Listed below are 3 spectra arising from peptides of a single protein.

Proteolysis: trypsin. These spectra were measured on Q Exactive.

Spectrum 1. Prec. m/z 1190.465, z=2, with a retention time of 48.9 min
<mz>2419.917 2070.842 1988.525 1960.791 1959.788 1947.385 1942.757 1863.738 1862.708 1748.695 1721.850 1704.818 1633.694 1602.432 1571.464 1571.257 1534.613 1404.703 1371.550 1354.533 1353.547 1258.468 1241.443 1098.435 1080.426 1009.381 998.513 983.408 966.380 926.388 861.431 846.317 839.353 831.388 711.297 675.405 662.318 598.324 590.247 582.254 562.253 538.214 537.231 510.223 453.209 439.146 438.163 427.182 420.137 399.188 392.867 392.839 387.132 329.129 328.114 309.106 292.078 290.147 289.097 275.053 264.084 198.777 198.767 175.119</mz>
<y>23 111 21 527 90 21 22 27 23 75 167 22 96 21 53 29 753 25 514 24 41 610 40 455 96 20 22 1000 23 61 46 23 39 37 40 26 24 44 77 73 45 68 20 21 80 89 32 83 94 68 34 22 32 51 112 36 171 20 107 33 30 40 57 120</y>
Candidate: MC(cam)QPDDVYLC(cam)DGSQEEYDR (confidence 0.99)
Annotation:
175.119,y1
264.084,a2
289.097,internal-C(cam)Q
290.147,y2
292.078,b2
328.114,internal-PDD
420.137,b3
427.182,internal-PDDV
453.209,y3
582.254,y4
590.247,internal-PDDVY
711.297,y5
839.353,y6
846.317,b7
926.388,y7
966.380,y8-17
983.408,y8
1009.381,b8
1080.426,y9-18
1098.435,y9
1241.443,y10-17
1258.468,y10
1353.547,y11-18
1354.533,y11-17
1371.550,y11
1534.613,y12
1633.694,y13
1748.695,y14
1863.738,y15
1960.791,y16
2070.842,y17-18

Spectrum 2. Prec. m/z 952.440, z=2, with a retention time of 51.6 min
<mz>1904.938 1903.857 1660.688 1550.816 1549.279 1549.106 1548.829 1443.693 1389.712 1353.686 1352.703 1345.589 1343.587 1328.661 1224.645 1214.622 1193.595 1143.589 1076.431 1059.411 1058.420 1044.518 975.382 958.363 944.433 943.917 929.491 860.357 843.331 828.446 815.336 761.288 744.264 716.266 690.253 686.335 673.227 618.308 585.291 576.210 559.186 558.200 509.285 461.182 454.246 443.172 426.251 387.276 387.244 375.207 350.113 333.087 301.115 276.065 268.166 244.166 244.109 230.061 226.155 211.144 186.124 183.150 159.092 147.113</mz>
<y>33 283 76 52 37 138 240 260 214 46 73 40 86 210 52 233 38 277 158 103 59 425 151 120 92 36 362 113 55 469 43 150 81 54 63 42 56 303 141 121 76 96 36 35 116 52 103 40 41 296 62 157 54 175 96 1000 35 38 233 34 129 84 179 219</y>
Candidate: C(cam)DGKDNAVDTPIGWMPK (confidence 0.99)
Annotation:
147.113,y1
159.092,imm. W
183.150,internal-PI-28
186.124,internal-GK
211.144,internal-PI
226.155,y2-18
244.109,internal-GW
244.166,y2
268.166,internal-PIG
276.065,b2
301.115,internal-DNA
333.087,b3
375.207,y3
443.172,b4-18
454.246,internal-PIGW
461.182,b4
558.200,b5-18
559.186,b5-17
576.210,b5
618.308,y5
673.227,b6-17
690.253,b6
744.264,b7-17
761.288,b7
828.446,y7
843.331,b8-17
860.357,b8
929.491,y8
943.917,precursor-17^2+
958.363,b9-17
975.382,b9
1044.518,y9
1058.420,b10-18
1059.411,b10-17
1076.431,b10
1143.589,y10
1214.622,y11
1328.661,y12
1343.587,b13
1443.693,y13
1903.857,precursor

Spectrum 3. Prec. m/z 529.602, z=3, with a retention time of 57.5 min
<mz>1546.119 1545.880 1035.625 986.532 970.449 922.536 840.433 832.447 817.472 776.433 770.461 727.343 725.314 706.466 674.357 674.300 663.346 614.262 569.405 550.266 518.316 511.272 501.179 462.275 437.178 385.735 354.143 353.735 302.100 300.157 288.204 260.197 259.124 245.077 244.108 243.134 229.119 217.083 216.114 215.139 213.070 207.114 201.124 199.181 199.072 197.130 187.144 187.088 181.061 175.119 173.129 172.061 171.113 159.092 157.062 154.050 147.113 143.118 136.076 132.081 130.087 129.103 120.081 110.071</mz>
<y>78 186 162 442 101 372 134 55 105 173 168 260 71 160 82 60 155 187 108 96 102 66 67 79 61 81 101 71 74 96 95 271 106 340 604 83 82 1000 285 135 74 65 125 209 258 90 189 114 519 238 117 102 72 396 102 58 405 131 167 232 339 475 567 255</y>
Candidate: DEGWLSEHM(ox)LILK (confidence 0.99)
Annotation:
110.071,imm. H
129.103,y1-18
130.087,y1-17
147.113,y1
159.092,imm. W
187.144,y3^2+
217.083,a2
245.077,b2
260.197,y2
302.100,b3
353.735,y6-64^2+
354.143,internal-SEH
385.735,y6^2+
501.179,internal-SEHM(ox)
511.272,internal-HM(ox)LI
569.405,y5-64
663.346,y11-17^2+
706.466,y6-64
770.461,y6
922.536,y8-64
986.532,y8
1035.625,y9-64

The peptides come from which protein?
Phosphoenolpyruvate carboxykinase [GTP] (pckG, A0A0B7H049, Treponema phagedenis).

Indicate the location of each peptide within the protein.
MCQPDDVYLCDGSQEEYDR (21-39), DEGWLSEHMLILK (235-247), CDGKDNAVDTPIGWMPK (528-544).

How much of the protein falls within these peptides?
A total of 49 of 615 residues (8%).